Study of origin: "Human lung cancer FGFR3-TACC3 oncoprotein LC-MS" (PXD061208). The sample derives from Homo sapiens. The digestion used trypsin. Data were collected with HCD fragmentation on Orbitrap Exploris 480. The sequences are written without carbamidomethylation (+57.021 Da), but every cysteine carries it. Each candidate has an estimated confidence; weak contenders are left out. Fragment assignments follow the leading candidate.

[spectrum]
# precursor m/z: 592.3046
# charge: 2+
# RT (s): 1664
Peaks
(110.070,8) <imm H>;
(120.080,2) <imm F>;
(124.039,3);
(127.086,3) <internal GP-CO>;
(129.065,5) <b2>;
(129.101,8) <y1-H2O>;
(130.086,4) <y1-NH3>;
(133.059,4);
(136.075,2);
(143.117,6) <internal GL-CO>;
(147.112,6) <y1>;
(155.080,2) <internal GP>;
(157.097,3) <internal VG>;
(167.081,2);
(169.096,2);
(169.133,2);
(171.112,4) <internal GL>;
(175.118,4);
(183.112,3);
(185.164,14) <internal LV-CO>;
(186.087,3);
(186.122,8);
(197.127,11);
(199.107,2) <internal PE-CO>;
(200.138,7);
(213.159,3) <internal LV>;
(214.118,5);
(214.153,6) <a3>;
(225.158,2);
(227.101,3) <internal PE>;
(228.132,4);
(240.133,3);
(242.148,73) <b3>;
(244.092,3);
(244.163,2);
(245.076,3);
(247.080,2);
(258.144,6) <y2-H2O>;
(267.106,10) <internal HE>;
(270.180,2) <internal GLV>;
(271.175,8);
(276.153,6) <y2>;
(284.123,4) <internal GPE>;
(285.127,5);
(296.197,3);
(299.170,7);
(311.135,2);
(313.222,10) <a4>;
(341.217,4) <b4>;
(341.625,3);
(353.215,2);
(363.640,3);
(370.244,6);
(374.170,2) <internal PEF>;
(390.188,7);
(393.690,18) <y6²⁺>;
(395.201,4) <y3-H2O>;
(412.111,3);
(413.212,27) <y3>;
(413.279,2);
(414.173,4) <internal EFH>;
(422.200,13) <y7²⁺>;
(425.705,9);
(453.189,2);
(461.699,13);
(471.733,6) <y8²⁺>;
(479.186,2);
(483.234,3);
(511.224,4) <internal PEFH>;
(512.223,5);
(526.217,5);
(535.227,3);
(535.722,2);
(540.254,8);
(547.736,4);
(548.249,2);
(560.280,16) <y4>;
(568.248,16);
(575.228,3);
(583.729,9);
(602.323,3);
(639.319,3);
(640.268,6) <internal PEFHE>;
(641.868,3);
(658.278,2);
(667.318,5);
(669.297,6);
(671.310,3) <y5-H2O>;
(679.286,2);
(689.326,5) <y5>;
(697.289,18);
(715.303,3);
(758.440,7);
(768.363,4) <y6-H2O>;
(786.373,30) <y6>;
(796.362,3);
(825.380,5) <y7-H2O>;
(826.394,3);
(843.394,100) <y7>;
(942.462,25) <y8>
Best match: AGLVGPEFHEK (0.99)
Mods: none | Calculated mass: 1182.6033 Da | Precursor mass error: -7.3 ppm | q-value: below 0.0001 | Source protein: Plectin (PLEC, Q15149) | Taxon: Homo sapiens